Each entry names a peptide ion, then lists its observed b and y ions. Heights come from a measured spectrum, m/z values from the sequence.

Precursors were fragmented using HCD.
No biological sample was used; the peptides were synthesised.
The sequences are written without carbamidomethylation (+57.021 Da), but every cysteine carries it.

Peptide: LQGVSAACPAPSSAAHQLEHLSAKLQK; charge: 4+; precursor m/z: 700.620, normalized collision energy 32
147.11 <39> <y1>
242.15 <339> <b2>
275.17 <48> <y2>
299.17 <208> <b3>
388.26 <84> <y3>
398.24 <50> <b4>
462.78 <14> <y8 2+>
485.27 <11> <b5>
516.35 <33> <y4>
525.30 <8> <y14 3+>
554.31 <16> <y15 3+>
556.31 <65> <b6>
587.39 <26> <y5>
615.67 <245> <y17 3+>
627.35 <87> <b7>
639.35 <35> <y18 3+>
671.70 <89> <y19 3+>
674.42 <86> <y6>
716.41 <61> <y12 2+>
725.04 <102> <y20 3+>
751.93 <41> <y13 2+>
772.40 <12> <y22 3+>
787.38 <131> <b8>
801.41 <21> <y23 3+>
830.96 <75> <y15 2+>
874.48 <98> <y16 2+>
923.00 <999> <y17 2+>
938.45 <7> <b19 2+>
955.47 <18> <b10>
958.52 <107> <y18 2+>
1007.05 <710> <y19 2+>
1053.61 <40> <y9>
1087.06 <74> <y20 2+>
1122.58 <52> <y21 2+>
1158.10 <7> <y22 2+>
1166.69 <39> <y10>
1201.62 <18> <y23 2+>
1226.58 <8> <b13>
1294.75 <29> <y11>
1431.81 <27> <y12>
1502.84 <12> <y13>
1573.88 <7> <y14>
1845.00 <8> <y17>

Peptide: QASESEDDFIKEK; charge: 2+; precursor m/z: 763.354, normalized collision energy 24
147.11 <235> <y1>
200.10 <726> <b2>
276.16 <450> <y2>
287.14 <135> <b3>
404.25 <704> <y3>
416.18 <171> <b4>
503.21 <48> <b5>
517.33 <163> <y4>
555.77 <271> <y9 2+>
620.29 <120> <y10 2+>
632.25 <24> <b6>
663.81 <883> <y11 2+>
664.40 <409> <y5>
690.30 <157> <b12 2+>
699.33 <348> <y12 2+>
747.28 <103> <b7>
779.43 <368> <y6>
862.31 <112> <b8>
894.46 <362> <y7>
1009.37 <52> <b9>
1023.50 <338> <y8>
1110.53 <774> <y9>
1122.46 <75> <b10>
1239.57 <291> <y10>
1250.55 <37> <b11>
1326.61 <999> <y11>
1379.60 <53> <b12>
1397.64 <90> <y12>

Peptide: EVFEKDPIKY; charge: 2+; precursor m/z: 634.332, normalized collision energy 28
182.08 <94> <y1>
229.12 <408> <b2>
310.18 <999> <y2>
376.19 <88> <b3>
382.22 <19> <y6 2+>
423.21 <12> <b7 2+>
423.26 <30> <y3>
446.74 <14> <y7 2+>
505.23 <102> <b4>
520.31 <687> <y4>
543.80 <107> <b9 2+>
569.81 <115> <y9 2+>
633.32 <70> <b5>
635.34 <134> <y5>
748.35 <775> <b6>
763.43 <232> <y6>
845.40 <88> <b7>
892.48 <251> <y7>
958.49 <593> <b8>
1039.55 <644> <y8>
1086.58 <25> <b9>
1138.61 <9> <y9>

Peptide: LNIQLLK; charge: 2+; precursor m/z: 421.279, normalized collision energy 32
147.11 <530> <y1>
228.13 <714> <b2>
260.20 <484> <y2>
341.22 <133> <b3>
373.28 <506> <y3>
469.28 <441> <b4>
501.34 <372> <y4>
582.36 <89> <b5>
614.42 <798> <y5>
728.47 <999> <y6>

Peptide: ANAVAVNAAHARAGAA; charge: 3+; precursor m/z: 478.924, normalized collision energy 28
161.09 <31> <y2>
186.09 <399> <b2>
257.12 <224> <b3>
327.18 <19> <y7 2+>
356.19 <66> <b4>
398.21 <22> <y9 2+>
427.23 <26> <b5>
455.24 <240> <y10 2+>
460.24 <68> <b10 2+>
495.76 <69> <b11 2+>
504.77 <210> <y11 2+>
516.29 <59> <y6>
526.30 <21> <b6>
540.29 <999> <y12 2+>
589.82 <429> <y13 2+>
625.34 <493> <y14 2+>
637.84 <17> <b14 2+>
653.35 <136> <y7>
673.36 <12> <b15 2+>
682.36 <69> <y15 2+>
724.38 <124> <y8>
795.42 <82> <y9>
909.46 <157> <y10>
1008.53 <24> <y11>
1079.57 <23> <y12>

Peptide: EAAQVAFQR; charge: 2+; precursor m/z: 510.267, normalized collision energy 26
175.12 <59> <y1>
201.09 <133> <b2>
261.15 <7> <y4 2+>
272.12 <51> <b3>
303.18 <108> <y2>
310.68 <6> <y5 2+>
374.71 <61> <y6 2+>
400.18 <92> <b4>
410.23 <74> <y7 2+>
445.75 <11> <y8 2+>
450.25 <319> <y3>
499.25 <60> <b5>
521.28 <999> <y4>
570.29 <20> <b6>
620.35 <681> <y5>
717.36 <5> <b7>
748.41 <229> <y6>
819.45 <211> <y7>
845.42 <3> <b8>
890.48 <14> <y8>

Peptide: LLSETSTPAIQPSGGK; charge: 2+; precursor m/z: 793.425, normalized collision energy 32
147.11 <11> <y1>
204.13 <20> <y2>
227.18 <255> <b2>
261.16 <63> <y3>
314.21 <94> <b3>
348.19 <56> <y4>
427.74 <53> <y9 2+>
443.25 <32> <b4>
445.24 <999> <y5>
478.26 <8> <y10 2+>
544.30 <32> <b5>
572.30 <2> <y12 2+>
573.30 <140> <y6>
631.33 <7> <b6>
680.34 <1> <y14 2+>
686.38 <79> <y7>
732.38 <8> <b7>
757.42 <37> <y8>
854.47 <668> <y9>
900.47 <4> <b9>
955.52 <108> <y10>
1013.55 <2> <b10>
1042.55 <136> <y11>
1141.61 <2> <b11>
1143.60 <107> <y12>
1272.64 <29> <y13>
1359.68 <103> <y14>
1472.76 <3> <y15>

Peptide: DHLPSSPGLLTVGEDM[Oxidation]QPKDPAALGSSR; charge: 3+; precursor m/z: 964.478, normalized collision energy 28
175.12 <139> <y1>
253.09 <999> <b2>
366.18 <828> <b3>
519.29 <50> <y5>
590.33 <63> <y6>
637.29 <46> <b6>
687.35 <70> <y13 2+>
758.42 <517> <y8>
809.38 <43> <y15 2+>
837.89 <36> <y16 2+>
873.44 <45> <y9>
887.43 <64> <y17 2+>
937.95 <67> <y18 2+>
994.49 <50> <y19 2+>
1067.51 <60> <b20 2+>
1079.54 <42> <y21 2+>
1098.59 <135> <y11>
1128.07 <145> <y22 2+>
1171.59 <50> <y23 2+>
1226.65 <51> <y12>
1263.63 <373> <y25 2+>
1373.68 <35> <y13>
1488.71 <39> <y14>
1674.78 <50> <y16>